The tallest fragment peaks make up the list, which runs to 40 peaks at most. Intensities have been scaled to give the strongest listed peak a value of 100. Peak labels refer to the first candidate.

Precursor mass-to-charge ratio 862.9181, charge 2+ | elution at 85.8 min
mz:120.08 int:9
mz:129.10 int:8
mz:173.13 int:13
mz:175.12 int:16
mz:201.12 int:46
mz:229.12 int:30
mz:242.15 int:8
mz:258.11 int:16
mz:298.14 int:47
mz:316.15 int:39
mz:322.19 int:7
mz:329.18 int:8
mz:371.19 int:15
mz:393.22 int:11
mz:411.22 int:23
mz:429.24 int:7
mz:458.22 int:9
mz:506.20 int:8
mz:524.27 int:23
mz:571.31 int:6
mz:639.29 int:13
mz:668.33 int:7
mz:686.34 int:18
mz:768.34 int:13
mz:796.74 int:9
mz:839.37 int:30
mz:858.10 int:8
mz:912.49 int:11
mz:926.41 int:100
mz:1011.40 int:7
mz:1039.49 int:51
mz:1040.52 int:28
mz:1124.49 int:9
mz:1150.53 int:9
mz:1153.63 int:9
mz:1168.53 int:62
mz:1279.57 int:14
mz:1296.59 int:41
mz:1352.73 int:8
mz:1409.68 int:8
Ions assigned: 175.12 y1 +R; 322.19 y2 +F; 393.22 y3 +A; 524.27 y4 +M; 639.29 y5 +D; 768.34 y6 +E; 839.37 y7 +A; 926.41 y8 +S; 1039.49 y9 +I; 1168.53 y10 +E; 1296.59 y11 +Q; 1409.68 y12 +L; 229.12 b2 +DL; 316.15 b3 +S; 429.24 b4 +L; 686.34 b6 +QE; 1150.53 y10-H2O; 1279.57 y11-NH3; 298.14 b3-H2O; 411.22 b4-H2O; 668.33 b6-H2O; 201.12 a2; 242.15 internal-LQ; 258.11 internal-QE; 329.18 internal-SLQ; 371.19 internal-LQE; 458.22 internal-SLQE; 120.08 immonium F
Rank 1: DLSLQEISAEDMAFR
Probability correct: 99%
Theoretical neutral mass: 1723.8087 Da | Precursor error: +7.5 ppm | Matched intensity: 85% | Bonds covered: 13 of 14 | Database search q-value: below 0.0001 | Taxon: Mus musculus | Observed mass: 1723.822 Da | Stretches of unproven order: D1-L2

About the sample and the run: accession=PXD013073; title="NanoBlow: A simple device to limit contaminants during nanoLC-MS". Sample origin: Mus musculus. Recorded for this sample: material: brain tryptic digest; dose: 100 ng peptide injected. Proteins were proteolysed with trypsin. Instrument used: Q Exactive. Fragmentation used: HCD.